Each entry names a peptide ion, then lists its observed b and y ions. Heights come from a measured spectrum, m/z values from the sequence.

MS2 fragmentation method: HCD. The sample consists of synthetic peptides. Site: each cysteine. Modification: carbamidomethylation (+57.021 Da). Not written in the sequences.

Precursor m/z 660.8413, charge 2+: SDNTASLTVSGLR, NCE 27
175.119 45 y1
203.066 68 b2
288.203 10 y2
317.109 92 b3
345.224 95 y3
418.157 154 b4
432.257 213 y4
489.194 91 b5
531.325 160 y5
559.812 15 y11²⁺
576.226 30 b6
632.373 481 y6
689.310 13 b7
745.457 293 y7
832.489 999 y8
903.526 561 y9
1004.573 187 y10
1118.616 41 y11

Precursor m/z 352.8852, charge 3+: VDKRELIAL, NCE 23
132.102 999 y1
203.139 229 y2
215.103 137 b2
314.674 31 b5²⁺
343.198 27 b3
371.216 188 b6²⁺
421.777 14 y7²⁺
427.758 504 b7²⁺
463.277 693 b8²⁺
479.290 47 y8²⁺
628.341 43 b5
741.425 215 b6
854.509 34 b7

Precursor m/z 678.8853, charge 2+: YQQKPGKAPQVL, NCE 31
132.102 22 y1
231.170 62 y2
292.129 813 b2
359.229 22 y3
405.248 10 y8²⁺
420.188 289 b3
451.248 20 b8²⁺
456.282 457 y4
469.295 17 y9²⁺
499.775 19 b9²⁺
527.319 98 y5
533.324 27 y10²⁺
548.283 60 b4
563.804 145 b10²⁺
597.354 31 y11²⁺
613.338 175 b11²⁺
645.336 20 b5
655.414 30 y6
702.357 9 b6
712.435 48 y7
809.488 999 y8
830.452 56 b7
901.489 168 b8
937.583 211 y9
998.542 14 b9
1065.641 116 y10
1126.600 42 b10

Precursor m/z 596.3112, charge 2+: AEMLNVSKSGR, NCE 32
175.119 109 y1
201.087 744 b2
232.140 47 y2
319.172 164 y3
332.127 502 b3
374.209 115 y7²⁺
430.751 269 y8²⁺
445.212 61 b4
447.267 154 y4
496.271 583 y9²⁺
534.299 765 y5
559.254 54 b5
560.793 122 y10²⁺
633.368 440 y6
658.323 59 b6
747.411 999 y7
860.495 449 y8
960.482 29 b9
991.535 375 y9

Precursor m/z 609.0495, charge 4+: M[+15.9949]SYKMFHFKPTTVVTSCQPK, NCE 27
147.113 14 y1
244.166 31 y2
360.671 32 y6²⁺
532.255 25 y4
538.932 12 b13³⁺
571.955 19 b14³⁺
609.313 999 y11²⁺
619.287 88 y5
707.836 7 b11²⁺
720.334 238 y6
758.360 21 b12²⁺
807.894 82 b13²⁺
819.403 126 y7
857.428 25 b14²⁺
918.471 33 y8
1019.519 54 y9
1120.567 11 y10

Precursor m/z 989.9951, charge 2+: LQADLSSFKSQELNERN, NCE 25
242.150 416 b2
289.162 230 y2
313.187 71 b3
418.204 144 y3
428.214 367 b4
532.247 266 y4
541.298 211 b5
628.330 111 b6
645.331 284 y5
676.334 39 y11²⁺
715.362 72 b7
719.850 95 y12²⁺
774.374 197 y6
776.392 871 y13²⁺
833.905 287 y14²⁺
862.430 170 b8
869.424 999 y15²⁺
902.433 183 y7
923.968 472 b16²⁺
933.453 563 y16²⁺
1077.557 104 b10
1117.560 467 y9
1205.616 118 b11
1264.628 241 y10
1334.659 163 b12
1351.660 292 y11
1438.692 402 y12
1447.743 83 b13
1551.776 95 y13
1666.803 51 y14
1690.828 41 b15

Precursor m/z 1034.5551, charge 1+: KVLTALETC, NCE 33
179.048 751 y1
228.171 116 b2
280.096 774 y2
341.255 456 b3
409.139 134 y3
442.302 413 b4
513.340 999 b5
522.223 94 y4
626.424 958 b6
694.308 70 y6
755.466 741 b7
807.392 106 y7
856.514 391 b8

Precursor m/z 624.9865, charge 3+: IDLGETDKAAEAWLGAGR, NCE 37
175.119 288 y1
229.118 531 b2
232.140 112 y2
303.178 98 y3
360.199 999 y4
473.283 674 y5
565.309 90 y11²⁺
659.362 366 y6
730.399 465 y7
766.379 113 y15²⁺
859.442 240 y8
880.434 96 y17²⁺
930.479 495 y9
1001.516 471 y10
1129.611 141 y11
1345.686 91 y13

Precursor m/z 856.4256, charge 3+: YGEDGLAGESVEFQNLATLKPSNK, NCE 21
147.113 17 y1
221.092 142 b2
261.156 6 y2
350.135 188 b3
394.237 30 y7²⁺
429.756 36 y8²⁺
445.241 255 y4
465.162 285 b4
486.298 28 y9²⁺
522.183 62 b5
543.319 26 y10²⁺
573.336 96 y5
635.267 264 b6
680.883 59 y12²⁺
686.420 36 y6
706.304 245 b7
745.404 83 y13²⁺
763.326 29 b8
787.467 98 y7
794.938 55 y14²⁺
838.454 300 y15²⁺
858.504 154 y8
892.368 81 b9
902.976 113 y16²⁺
931.486 914 y17²⁺
967.005 999 y18²⁺
971.588 22 y9
979.400 23 b10
1023.547 121 y19²⁺
1052.058 300 y20²⁺
1078.469 23 b11
1085.631 30 y10
1109.571 225 y21²⁺
1110.545 138 b21²⁺
1174.092 59 y22²⁺
1202.603 85 y23²⁺
1207.511 38 b12
1211.082 8 b23²⁺
1213.690 12 y11
1354.580 13 b13
1489.801 10 y13

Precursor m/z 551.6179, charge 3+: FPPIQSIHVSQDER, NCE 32
175.119 219 y1
245.128 239 b2
304.162 778 y2
435.707 99 y7²⁺
535.765 55 y9²⁺
599.794 218 y10²⁺
634.279 522 y5
656.336 151 y11²⁺
704.863 999 y12²⁺
733.348 385 y6
753.389 201 y13²⁺
870.406 481 y7
983.490 82 y8
1070.522 272 y9
1198.581 135 y10

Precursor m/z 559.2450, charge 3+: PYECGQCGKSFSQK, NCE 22
147.113 56 y1
261.123 245 b2
275.171 12 y2
390.166 95 b3
391.214 16 y7²⁺
471.229 26 y8²⁺
535.258 14 y9²⁺
550.197 29 b4
563.769 113 y10²⁺
596.304 67 y5
643.784 310 y11²⁺
701.282 19 b12²⁺
708.306 999 y12²⁺
724.399 13 y6
735.277 27 b6
765.311 51 b13²⁺
781.420 16 y7
789.837 563 y13²⁺
941.451 12 y8

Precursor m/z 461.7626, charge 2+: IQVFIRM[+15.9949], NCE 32
166.053 27 y1
242.150 834 b2
291.657 86 y4²⁺
322.154 159 y2
341.218 70 b3
435.238 220 y3
582.307 664 y4
681.375 999 y5
809.434 171 y6

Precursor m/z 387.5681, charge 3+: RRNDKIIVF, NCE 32
166.086 999 y1
265.155 120 y2
271.643 878 b4²⁺
335.691 755 b5²⁺
378.239 647 y3
392.233 749 b6²⁺
448.775 879 b7²⁺
498.309 359 b8²⁺
542.279 225 b4
783.458 73 b6

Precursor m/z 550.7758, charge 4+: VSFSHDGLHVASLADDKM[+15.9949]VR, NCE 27
175.119 49 y1
187.108 831 b2
332.676 354 y5²⁺
421.208 49 b4
421.223 49 y3
453.235 90 y12³⁺
490.733 104 b9²⁺
509.936 77 y14³⁺
525.766 55 y9²⁺
540.267 52 b10²⁺
548.279 104 y15³⁺
561.285 198 y10²⁺
593.960 287 b17³⁺
593.965 287 y16³⁺
610.819 125 y11²⁺
622.976 209 y17³⁺
671.999 999 y18³⁺
675.844 95 b13²⁺
711.362 161 b14²⁺
768.876 202 b15²⁺
779.372 81 y6
821.914 97 y15²⁺
890.437 57 b17²⁺
890.444 57 y16²⁺